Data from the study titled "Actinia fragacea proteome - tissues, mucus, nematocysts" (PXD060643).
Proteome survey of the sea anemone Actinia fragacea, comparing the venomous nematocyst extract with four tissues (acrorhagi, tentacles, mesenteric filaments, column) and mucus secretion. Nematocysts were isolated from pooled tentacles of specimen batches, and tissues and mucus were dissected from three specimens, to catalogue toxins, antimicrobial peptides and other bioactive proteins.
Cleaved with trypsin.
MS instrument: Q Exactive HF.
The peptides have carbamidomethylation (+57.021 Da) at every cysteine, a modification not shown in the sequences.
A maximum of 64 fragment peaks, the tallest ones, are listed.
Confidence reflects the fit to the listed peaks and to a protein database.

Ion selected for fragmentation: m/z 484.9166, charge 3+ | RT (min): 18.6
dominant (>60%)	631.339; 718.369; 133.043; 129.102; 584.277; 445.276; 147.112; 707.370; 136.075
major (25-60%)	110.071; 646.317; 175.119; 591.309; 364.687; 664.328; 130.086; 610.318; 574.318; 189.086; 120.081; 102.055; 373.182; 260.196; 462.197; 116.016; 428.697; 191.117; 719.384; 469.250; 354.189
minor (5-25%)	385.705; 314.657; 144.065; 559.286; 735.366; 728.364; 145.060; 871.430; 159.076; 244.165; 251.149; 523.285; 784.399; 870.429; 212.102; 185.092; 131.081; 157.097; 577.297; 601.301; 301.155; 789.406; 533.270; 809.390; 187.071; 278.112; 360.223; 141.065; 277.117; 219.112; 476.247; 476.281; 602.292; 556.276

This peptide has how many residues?
Number of residues: 15.

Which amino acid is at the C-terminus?
That is lysine (K).

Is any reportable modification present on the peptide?
No modification to report.

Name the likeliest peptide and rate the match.
KAFETSASGEGGAIK
Probability correct: 99%
Alternative assignments: none

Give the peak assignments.
immonium E (102.06), immonium F (120.08), y1-H2O (129.10), y1-NH3 (130.09), y1 (147.11), y2 (260.20), y5 (445.28), b4 (476.25), b5-H2O (559.29), y6 (574.32), b5 (577.30), y7 (631.34), b6-H2O (646.32), b6 (664.33), y8 (718.37), b7 (735.37), y9 (789.41)
Another precursor seems to contribute: DTRPNCPSYNVK (3+, m/z 484.23): y3 (360.22), b3 (373.18), y4 (523.29), b5 (584.28), y5 (610.32), y6 (707.37)